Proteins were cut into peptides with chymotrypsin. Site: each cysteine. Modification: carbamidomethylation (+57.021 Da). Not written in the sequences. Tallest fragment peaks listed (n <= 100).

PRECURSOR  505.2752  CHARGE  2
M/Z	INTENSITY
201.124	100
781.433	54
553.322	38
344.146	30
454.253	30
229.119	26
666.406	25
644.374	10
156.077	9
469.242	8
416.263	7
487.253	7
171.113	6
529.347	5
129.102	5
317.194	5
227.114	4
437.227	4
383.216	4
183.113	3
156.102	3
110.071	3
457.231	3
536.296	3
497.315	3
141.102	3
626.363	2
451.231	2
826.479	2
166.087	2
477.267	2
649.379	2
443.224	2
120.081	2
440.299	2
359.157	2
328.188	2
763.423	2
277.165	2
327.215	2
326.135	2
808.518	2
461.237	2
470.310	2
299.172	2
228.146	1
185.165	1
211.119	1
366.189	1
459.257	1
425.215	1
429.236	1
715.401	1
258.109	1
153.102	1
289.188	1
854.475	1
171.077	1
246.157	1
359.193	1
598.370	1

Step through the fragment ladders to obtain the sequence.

For the precursor at m/z 505.2752 in charge state 2+, the neutral mass is 1008.536 Da.

The y series is read from the C-terminus and starts from water plus a proton (19.018):
y1 156.077: +137.059 = H
y2 227.114: +71.037 = A
y3 383.216: +156.102 = R
y4 454.253: +71.037 = A
y5 553.322: +99.069 = V
y6 666.406: +113.084 = L/I
y7 781.433: +115.027 = D
MH+ exceeds the last y ion by 228.11, corresponding to tentatively D + L/I, or E + V, or M + P, order unknown

The b series is read from the N-terminus and starts from a proton (1.007):
b2 229.119: +228.112 = tentatively D + L/I, or E + V, or M + P, order unknown
b3 344.146: +115.027 = D
b4 457.231: +113.085 = L/I
b ion 854.475: +397.244 = an open gap
End of the b ladder to MH+ - H2O: 137.06 = H

These steps get as far as [228.112]DLVARAH, leaving the gaps open. L stands for leucine or isoleucine, which have the same mass.

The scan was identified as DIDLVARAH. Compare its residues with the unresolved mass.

DI accounts for the 228.112 gap (calc. 228.111).
Calculated mass 1008.535 Da; observed 1008.536 Da.

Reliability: 99%
Peak assignments:
m/z 156.077: y1+
m/z 227.114: y2+
m/z 383.216: y3+
m/z 454.253: y4+
m/z 553.322: y5+
m/z 277.165: y5++
m/z 666.406: y6+
m/z 781.433: y7+
m/z 229.119: b2+
m/z 344.146: b3+
m/z 457.231: b4+
m/z 854.475: b8+
m/z 366.189: y3-NH3+
m/z 437.227: y4-NH3+
m/z 536.296: y5-NH3+
m/z 649.379: y6-NH3+
m/z 763.423: y7-H2O+
m/z 326.135: b3-H2O+
m/z 201.124: a2+
m/z 429.236: a4+
m/z 826.479: a8+
m/z 171.113: internal VA
m/z 228.146: internal AR
m/z 327.215: internal VAR
m/z 328.188: internal DLV
m/z 440.299: internal LVAR
m/z 110.071: immonium H